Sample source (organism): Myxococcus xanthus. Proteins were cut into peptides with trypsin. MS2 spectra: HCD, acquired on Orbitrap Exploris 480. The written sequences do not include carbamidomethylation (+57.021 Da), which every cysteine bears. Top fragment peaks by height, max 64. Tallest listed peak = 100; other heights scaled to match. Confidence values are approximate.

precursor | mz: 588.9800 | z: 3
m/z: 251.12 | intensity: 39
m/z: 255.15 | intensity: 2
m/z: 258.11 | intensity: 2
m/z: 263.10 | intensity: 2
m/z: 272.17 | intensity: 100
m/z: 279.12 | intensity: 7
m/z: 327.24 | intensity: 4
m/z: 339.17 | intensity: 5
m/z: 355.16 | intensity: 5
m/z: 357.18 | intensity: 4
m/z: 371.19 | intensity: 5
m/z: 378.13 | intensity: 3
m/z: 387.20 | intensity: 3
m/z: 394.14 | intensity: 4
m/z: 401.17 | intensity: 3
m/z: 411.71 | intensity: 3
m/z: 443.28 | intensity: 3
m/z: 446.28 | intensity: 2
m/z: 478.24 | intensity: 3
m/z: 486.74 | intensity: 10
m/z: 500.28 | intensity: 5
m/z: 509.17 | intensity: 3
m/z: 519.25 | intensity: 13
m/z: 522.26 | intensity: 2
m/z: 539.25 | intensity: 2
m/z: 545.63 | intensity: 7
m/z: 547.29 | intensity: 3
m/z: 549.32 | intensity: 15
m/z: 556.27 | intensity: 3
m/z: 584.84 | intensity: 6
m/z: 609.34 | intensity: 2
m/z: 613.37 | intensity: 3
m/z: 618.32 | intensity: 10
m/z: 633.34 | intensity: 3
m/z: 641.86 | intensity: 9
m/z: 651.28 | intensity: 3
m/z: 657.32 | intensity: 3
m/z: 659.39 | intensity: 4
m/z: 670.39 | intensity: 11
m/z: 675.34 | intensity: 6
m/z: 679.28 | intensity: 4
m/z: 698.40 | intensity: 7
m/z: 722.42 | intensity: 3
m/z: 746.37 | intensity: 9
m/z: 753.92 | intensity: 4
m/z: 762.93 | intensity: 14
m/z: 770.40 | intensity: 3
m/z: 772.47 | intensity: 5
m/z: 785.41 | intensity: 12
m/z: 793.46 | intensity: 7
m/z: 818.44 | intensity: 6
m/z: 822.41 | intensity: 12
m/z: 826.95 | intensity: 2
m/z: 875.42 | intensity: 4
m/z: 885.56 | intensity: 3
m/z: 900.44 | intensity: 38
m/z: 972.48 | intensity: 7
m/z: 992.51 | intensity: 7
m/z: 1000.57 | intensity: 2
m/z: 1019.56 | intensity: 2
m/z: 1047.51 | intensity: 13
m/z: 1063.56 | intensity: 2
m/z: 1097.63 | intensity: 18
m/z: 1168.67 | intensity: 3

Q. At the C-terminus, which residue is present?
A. Residue: arginine (R).

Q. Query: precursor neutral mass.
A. 1763.918 Da, found by subtracting 1.00728 from the m/z and multiplying the difference by 3.

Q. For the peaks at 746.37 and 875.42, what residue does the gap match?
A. Taking the difference yields 129.05, in agreement with glutamate (E), residue mass 129.04.

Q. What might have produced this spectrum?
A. GKFLYLAPEQVSQER
Match probability: 99%

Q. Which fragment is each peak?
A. 251.12 (y4-H2O^2); 339.17 (int EQV-H2O); 355.16 (int PEQ); 357.18 (int EQV); 446.28 (b4); 486.74 (y8^2); 519.25 (y4); 522.26 (y9^2); 609.34 (b5); 618.32 (y5); 722.42 (b6); 746.37 (y6); 793.46 (b7); 875.42 (y7); 972.48 (y8); 1019.56 (b9)
Likely also present: MFDDGLIDPR, 2+, precursor 589.78. Ions: 272.17 (y2); 279.12 (b2); 387.20 (y3); 394.14 (b3); 500.28 (y4); 509.17 (b4); 613.37 (y5); 670.39 (y6); 679.28 (b6); 785.41 (y7); 900.44 (y8); 1047.51 (y9)